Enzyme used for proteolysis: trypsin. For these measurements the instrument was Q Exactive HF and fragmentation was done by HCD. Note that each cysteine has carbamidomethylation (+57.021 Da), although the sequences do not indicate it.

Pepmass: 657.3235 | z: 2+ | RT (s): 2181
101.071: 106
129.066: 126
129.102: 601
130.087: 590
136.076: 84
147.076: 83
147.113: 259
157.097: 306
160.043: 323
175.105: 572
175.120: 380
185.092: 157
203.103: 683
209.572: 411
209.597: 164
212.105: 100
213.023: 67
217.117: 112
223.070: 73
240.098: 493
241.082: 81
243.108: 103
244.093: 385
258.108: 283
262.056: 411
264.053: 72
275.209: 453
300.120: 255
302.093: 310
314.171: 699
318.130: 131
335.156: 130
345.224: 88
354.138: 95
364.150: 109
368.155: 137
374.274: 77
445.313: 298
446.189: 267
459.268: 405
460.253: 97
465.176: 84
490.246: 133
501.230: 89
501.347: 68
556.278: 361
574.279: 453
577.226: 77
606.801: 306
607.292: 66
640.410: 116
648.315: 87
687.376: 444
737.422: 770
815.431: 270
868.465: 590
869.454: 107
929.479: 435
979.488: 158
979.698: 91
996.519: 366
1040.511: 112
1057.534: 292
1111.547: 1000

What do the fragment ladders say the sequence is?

The precursor, m/z 657.3235 with charge state 2+, has neutral mass 1312.632 Da.

y ions in order from the C-terminus, measured from water plus a proton (19.018):
y1 147.113: +128.095 = K
y2 275.209: +128.096 = K
y3 374.274: +99.065 = V
y4 445.313: +71.039 = A
y6 737.422: +292.109 = possibly E + Y (order not shown)
y7 868.465: +131.043 = M
y8 996.519: +128.054 = Q
y9 1111.547: +115.028 = D
From the last y ion to the whole peptide (MH+): 202.09 = possibly A + M, or T + T (order not shown)

Reading from the N-terminal end, the b series starts at a proton (1.007):
b2 203.103: +202.096 = possibly A + M, or T + T (order not shown)
b3 318.130: +115.027 = D
b4 446.189: +128.059 = Q
b5 577.226: +131.037 = M

These singly charged ions give only part of the sequence: [202.096 Da]DQM[292.109 Da]AVKK.

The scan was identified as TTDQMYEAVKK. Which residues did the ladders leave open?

Gap 202.096 -> TT (202.095)
Gap 292.109 -> YE (292.106)
Total: 1312.633 Da calculated, 1312.632 Da from the precursor.

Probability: 99%
Fragment annotation:
Imm-Q: 101.071
y1-H2O: 129.102
y1-NH3: 130.087
Imm-Y: 136.076
y1: 147.113
b2-H2O: 185.092
b2: 203.103
internal DQ: 244.093
y2: 275.209
b3-H2O: 300.120
b3: 318.130
internal YEA: 364.150
y3: 374.274
y4: 445.313
b4: 446.189
y8-NH3(2+): 490.246
y9(2+): 556.278
b5: 577.226
y10(2+): 606.801
prec-H2O(2+): 648.315
y6: 737.422
y7: 868.465
y8-NH3: 979.488
y8: 996.519
y9: 1111.547
Likely interfering peptide: EQQNQLDNGIR [z=2] - y1 175.120, b2 258.108, y3 345.224, y4 459.268, y6 687.376, y8 929.479, y9 1057.534